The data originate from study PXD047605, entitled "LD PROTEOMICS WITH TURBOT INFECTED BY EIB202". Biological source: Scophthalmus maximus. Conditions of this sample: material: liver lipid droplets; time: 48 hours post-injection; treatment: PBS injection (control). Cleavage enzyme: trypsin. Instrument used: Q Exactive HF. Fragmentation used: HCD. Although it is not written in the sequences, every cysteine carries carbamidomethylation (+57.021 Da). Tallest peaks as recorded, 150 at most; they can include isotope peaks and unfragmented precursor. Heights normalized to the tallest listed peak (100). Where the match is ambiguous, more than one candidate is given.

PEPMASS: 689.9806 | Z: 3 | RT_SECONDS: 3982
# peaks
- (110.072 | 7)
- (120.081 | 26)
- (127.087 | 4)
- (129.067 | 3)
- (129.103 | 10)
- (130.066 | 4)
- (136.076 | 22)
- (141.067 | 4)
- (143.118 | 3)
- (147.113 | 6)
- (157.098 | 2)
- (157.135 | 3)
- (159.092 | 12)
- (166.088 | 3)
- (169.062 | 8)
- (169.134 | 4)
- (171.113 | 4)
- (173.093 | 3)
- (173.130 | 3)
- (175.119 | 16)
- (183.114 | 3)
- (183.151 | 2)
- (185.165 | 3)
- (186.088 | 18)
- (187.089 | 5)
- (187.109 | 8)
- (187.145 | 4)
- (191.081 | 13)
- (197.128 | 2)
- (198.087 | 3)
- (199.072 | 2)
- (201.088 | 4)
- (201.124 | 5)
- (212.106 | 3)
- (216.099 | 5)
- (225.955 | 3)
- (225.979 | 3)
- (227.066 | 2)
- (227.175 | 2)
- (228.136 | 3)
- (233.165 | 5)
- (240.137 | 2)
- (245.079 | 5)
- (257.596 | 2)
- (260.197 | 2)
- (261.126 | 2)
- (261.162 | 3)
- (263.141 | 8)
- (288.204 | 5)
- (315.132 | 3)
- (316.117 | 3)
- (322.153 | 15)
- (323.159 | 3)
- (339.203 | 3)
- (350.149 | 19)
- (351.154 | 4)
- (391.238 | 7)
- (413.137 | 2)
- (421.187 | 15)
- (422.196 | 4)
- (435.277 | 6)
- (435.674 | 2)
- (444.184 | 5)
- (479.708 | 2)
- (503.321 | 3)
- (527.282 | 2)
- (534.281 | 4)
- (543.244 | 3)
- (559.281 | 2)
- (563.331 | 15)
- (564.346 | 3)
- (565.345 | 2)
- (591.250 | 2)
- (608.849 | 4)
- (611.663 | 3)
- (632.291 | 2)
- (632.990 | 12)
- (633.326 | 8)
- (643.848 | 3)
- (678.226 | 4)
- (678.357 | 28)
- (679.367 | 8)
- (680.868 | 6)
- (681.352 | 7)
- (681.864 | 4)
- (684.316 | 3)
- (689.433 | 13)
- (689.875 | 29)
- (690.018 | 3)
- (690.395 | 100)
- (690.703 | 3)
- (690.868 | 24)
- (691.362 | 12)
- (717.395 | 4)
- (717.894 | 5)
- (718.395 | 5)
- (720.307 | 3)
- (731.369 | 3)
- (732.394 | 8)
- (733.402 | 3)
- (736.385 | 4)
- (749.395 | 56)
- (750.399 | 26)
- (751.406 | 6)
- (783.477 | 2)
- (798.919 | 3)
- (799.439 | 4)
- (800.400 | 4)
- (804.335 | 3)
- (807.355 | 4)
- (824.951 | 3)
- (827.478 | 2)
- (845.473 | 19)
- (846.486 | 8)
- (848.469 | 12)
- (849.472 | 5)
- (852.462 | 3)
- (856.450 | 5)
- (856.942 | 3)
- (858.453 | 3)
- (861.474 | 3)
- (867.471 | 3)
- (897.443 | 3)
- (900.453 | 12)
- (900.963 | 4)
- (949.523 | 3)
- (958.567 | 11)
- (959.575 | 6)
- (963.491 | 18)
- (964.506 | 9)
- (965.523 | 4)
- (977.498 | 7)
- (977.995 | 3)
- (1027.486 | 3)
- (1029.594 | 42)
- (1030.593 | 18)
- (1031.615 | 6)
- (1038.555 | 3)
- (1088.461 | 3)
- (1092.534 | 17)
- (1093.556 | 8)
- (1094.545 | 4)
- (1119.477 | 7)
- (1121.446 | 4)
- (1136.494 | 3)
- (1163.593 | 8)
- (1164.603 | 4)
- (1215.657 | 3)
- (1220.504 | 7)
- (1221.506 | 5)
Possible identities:
- GQEDLM[Oxidation]NTAEDVADQFLR - confident, 99%
Modifications: oxidation on M6 | Elemental formula: C85H134N24O34S | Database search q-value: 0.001 | Precursor neutral mass: 2066.920 Da | Order not fixed by the main ion series: G1-Q2, D4-L5, M6-A9
Explained peaks: 749.395 -> y6+, 678.357 -> y5+, 750.399 -> y6+ M+1, 120.081 -> F immonium, 186.088 -> b2+, 963.491 -> y8+, 1092.534 -> y9+, 175.119 -> y1+, 563.331 -> y4+, 848.469 -> y7+, 169.062 -> b2-NH3+, 435.277 -> y3+, 751.406 -> y6+ M+2, 187.089 -> b2+ M+1, 288.204 -> y2+, 849.472 -> y7+ M+1, 316.117 -> int(AED), 315.132 -> b3+, 543.244 -> b5+, 684.316 -> precursor-NH3+++, 413.137 -> b4-NH3+